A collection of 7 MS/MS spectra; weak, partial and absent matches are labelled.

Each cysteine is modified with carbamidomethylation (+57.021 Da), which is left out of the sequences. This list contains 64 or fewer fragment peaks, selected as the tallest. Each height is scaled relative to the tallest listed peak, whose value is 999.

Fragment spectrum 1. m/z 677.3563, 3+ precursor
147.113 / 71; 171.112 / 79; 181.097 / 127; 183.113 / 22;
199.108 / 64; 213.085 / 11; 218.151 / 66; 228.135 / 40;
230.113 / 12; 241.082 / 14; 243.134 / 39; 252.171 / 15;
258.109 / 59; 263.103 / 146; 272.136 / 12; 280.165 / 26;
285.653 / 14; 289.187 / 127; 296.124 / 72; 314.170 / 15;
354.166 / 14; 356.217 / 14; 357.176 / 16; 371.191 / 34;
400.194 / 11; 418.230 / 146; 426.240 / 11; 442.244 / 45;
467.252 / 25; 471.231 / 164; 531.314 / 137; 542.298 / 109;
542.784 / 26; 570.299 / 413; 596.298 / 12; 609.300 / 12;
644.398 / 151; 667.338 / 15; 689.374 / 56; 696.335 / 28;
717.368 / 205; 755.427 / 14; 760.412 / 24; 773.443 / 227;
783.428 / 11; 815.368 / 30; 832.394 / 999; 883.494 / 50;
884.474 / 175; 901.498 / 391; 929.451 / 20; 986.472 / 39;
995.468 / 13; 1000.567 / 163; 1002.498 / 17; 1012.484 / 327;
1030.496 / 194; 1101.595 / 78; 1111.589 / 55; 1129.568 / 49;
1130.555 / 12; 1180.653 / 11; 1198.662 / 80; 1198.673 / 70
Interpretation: RDQAVFDPTVQELLEAAK
How sure: near certain, 99%
Precursor mass error: -0.5 ppm; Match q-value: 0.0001; Organism: Nitrososphaera viennensis
Fragment ions: 147.113: y1; 171.112: internal-AV; 181.097: internal-PT-H2O; 199.108: internal-PT; 213.085: internal-DP; 218.151: y2; 228.135: internal-VQ; 230.113: internal-QE-CO; 243.134: internal-EL; 258.109: internal-QE; 263.103: internal-FD; 272.136: b2; 285.653: b5++; 289.187: y3; 314.170: internal-LEA; 356.217: internal-ELL; 357.176: internal-VQE; 371.191: internal-QEL; 400.194: b3; 418.230: y4; 442.244: y8-H2O++; 471.231: b4; 531.314: y5; 570.299: b5; 644.398: y6; 689.374: a6; 717.368: b6; 755.427: y7-H2O; 773.443: y7; 815.368: b7-NH3; 832.394: b7; 883.494: y8-H2O; 884.474: y8-NH3; 901.498: y8; 929.451: b8; 1000.567: y9; 1002.498: a9; 1012.484: b9-H2O; 1030.496: b9; 1129.568: b10; 1180.653: y11-H2O; 1198.662: y11

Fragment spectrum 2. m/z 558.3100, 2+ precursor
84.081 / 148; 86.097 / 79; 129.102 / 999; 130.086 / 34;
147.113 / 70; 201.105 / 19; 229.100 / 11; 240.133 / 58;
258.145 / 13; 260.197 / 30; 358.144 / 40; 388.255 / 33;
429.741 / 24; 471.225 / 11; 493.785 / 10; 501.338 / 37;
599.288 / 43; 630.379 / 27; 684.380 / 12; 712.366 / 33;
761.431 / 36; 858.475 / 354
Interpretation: KEAIMPALDK
How sure: toss-up, 60%
Fragment ions: 84.081: immonium K-NH3; 86.097: immonium L/I; 129.102: y1-H2O; 130.086: y1-NH3; 147.113: y1; 240.133: b2-H2O; 258.145: b2; 429.741: y8++; 858.475: y8

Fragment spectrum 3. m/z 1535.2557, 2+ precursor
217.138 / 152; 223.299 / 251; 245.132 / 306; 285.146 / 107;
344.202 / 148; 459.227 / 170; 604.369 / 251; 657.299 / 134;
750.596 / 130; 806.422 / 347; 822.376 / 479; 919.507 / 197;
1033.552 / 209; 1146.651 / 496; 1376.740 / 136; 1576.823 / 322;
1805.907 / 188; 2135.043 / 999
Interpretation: MIVDSEFLSQDEVAEMVLNLSDEKISK
How sure: very likely, 90%
Precursor mass error: +1.1 ppm; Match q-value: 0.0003; Organism: Nitrososphaera viennensis
Fragment ions: 217.138: a2; 245.132: b2; 344.202: b3; 459.227: b4; 604.369: y5; 657.299: b6-H2O; 806.422: y7; 822.376: b7; 919.507: y8; 1033.552: y9; 1146.651: y10; 1376.740: y12; 1576.823: y14; 2135.043: y19

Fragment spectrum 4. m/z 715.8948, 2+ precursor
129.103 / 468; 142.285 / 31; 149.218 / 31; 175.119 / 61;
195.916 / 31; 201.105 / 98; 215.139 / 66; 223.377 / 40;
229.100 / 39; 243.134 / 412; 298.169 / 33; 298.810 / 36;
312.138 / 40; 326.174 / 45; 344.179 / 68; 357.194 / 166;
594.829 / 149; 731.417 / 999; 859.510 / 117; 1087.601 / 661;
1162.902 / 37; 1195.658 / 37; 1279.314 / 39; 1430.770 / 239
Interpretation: IETPMKPQFIAR
How sure: very likely, 90%
Precursor mass error: -0.1 ppm; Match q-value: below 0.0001; Organism: Nitrososphaera viennensis
Fragment ions: 175.119: y1; 201.105: internal-PM-CO; 215.139: a2; 229.100: internal-PM; 243.134: b2; 326.174: b3-H2O; 344.179: b3; 357.194: internal-PMK; 594.829: y10++; 731.417: y6; 859.510: y7; 1087.601: y9; 1430.770: parent

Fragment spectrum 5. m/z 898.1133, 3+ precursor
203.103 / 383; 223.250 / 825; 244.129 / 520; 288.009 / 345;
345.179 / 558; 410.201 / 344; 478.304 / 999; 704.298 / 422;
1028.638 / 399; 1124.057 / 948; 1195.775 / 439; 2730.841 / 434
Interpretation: SGVTTFDAWQVHDDLEKVADFLAK
How sure: toss-up, 60%
Fragment ions: 203.103: internal-TT; 244.129: b3; 345.179: b4; 478.304: y4; 1124.057: y19++

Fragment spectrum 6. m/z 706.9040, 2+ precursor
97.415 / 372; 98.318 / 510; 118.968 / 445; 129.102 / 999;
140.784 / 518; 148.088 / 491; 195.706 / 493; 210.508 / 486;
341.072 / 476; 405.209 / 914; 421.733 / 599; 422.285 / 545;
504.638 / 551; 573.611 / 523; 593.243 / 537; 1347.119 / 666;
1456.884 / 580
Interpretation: KGIHNFVVISGGGK
How sure: toss-up, 60%
Fragment ions: 129.102: y1-H2O; 405.209: y5

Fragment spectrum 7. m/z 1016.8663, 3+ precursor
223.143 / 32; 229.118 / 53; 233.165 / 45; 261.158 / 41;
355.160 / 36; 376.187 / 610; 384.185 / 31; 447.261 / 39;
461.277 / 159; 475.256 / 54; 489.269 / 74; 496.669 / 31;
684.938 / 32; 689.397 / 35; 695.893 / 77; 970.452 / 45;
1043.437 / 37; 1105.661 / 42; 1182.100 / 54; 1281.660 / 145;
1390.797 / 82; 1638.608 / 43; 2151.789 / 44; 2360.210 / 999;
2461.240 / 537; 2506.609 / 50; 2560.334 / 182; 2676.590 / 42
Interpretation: LDFIVTPEQVMQAADGIDKDRAVFTLR
How sure: very likely, 90%
Precursor mass error: +0.7 ppm; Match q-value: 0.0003; Organism: Nitrososphaera viennensis
Fragment ions: 229.118: b2; 233.165: internal-FI-CO; 261.158: internal-FI; 355.160: internal-PEQ; 376.187: b3; 461.277: a4; 475.256: internal-DFIV; 489.269: b4; 689.397: b6; 695.893: y12++; 1105.661: y9; 1390.797: y12; 2360.210: y21; 2461.240: y22; 2560.334: y23

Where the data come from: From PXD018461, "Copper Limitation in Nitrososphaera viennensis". The sample comes from Nitrososphaera viennensis EN76. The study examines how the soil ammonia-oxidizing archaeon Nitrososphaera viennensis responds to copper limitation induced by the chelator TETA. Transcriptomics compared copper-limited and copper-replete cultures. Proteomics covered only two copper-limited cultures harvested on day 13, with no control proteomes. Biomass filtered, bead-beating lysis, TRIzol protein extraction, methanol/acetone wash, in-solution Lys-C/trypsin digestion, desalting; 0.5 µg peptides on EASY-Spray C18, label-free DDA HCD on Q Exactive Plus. Protein digestion was performed with trypsin. What were the spectra measured on? Q Exactive Plus. Processing: isotope clusters collapsed and converted to charge 1; other peaks left as measured.